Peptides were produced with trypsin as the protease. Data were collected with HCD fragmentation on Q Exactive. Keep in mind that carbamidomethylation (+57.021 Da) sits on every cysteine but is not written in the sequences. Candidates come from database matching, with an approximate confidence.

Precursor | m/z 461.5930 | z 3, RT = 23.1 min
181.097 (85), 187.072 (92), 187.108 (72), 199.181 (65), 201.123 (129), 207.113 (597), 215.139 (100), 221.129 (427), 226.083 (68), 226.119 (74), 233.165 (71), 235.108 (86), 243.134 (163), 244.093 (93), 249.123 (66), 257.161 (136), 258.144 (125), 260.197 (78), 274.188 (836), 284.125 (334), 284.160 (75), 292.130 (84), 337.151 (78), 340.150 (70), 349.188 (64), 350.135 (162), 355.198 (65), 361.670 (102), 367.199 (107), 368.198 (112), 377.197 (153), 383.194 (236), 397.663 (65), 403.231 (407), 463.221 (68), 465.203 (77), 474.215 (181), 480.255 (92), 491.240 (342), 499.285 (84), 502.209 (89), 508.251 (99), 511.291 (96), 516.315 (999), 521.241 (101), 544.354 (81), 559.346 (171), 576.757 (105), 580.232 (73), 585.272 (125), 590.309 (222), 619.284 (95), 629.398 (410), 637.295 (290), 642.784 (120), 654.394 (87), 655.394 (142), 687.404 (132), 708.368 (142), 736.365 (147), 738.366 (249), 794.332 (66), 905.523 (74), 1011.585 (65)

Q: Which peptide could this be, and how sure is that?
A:
* ENKPGEVILEVR - secure, 99%

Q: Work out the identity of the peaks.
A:
516.32 y4+
274.19 y2+
629.40 y5+
403.23 y3+
284.13 internal PGE
637.30 b6-H2O+
383.19 internal PGEV
736.37 b7-H2O+
257.16 y2-NH3+
508.25 b5-H2O+
244.09 b2+
499.29 y4-NH3+
226.12 b4-H2O++
226.08 b2-H2O+
1011.59 y9+

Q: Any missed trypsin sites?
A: The peptide contains none.

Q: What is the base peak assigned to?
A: The ion y4+ accounts for m/z 516.315: the last 4 residues (LEVR), charge 1+.

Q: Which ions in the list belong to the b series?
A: b2.